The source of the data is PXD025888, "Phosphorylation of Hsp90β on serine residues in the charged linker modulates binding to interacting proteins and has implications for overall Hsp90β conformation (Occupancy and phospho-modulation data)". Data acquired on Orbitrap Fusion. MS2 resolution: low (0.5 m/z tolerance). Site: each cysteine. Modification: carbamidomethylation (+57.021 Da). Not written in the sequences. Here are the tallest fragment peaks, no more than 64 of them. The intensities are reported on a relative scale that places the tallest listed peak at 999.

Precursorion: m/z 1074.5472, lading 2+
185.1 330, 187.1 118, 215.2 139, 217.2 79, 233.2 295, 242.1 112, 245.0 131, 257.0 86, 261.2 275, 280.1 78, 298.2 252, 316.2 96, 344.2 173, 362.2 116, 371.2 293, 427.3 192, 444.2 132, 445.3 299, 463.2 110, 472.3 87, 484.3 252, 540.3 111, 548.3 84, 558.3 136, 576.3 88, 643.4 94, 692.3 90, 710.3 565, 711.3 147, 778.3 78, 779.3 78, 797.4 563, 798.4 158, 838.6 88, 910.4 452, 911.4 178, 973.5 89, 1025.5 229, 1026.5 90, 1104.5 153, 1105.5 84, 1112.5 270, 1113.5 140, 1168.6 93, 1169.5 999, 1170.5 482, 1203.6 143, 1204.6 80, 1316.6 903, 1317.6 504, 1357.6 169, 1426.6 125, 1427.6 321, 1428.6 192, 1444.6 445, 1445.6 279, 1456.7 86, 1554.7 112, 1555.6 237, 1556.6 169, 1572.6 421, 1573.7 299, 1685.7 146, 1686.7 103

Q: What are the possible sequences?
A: FLTTLQQFGSDISPEIGER[Label:13C(6)15N(4)], probability 99%

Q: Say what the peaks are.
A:
1169.5: y11
1316.6: y12
710.3: y6
797.4: y7
1317.6: y12+i
1170.5: y11+i
910.4: y8
1444.6: y13
1572.6: y14
185.1: y1
1573.7: y14+i
445.3: b4-H2O
233.2: a2
371.2: y3
1445.6: y13+i
261.2: b2
1112.5: y10
484.3: y4
1025.5: y9
911.4: y8+i
344.2: b3-H2O
798.4: y7+i
711.3: y6+i
1685.7: y15
1113.5: y10+i
558.3: b5-H2O
1426.6: y13-H2O
362.2: b3
1554.7: y14-H2O
463.2: b4
1686.7: y15+i
692.3: y6-H2O
1026.5: y9+i
576.3: b5

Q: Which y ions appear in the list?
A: y1, y3, y4, y6, y7, y8, y9, y10, y11, y12, y13, y14 and y15.

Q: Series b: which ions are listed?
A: b2, b3, b4 and b5.

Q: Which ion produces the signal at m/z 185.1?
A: Ion: y1. m/z: 185.1. Corresponds to the last residue (R), charge 1+.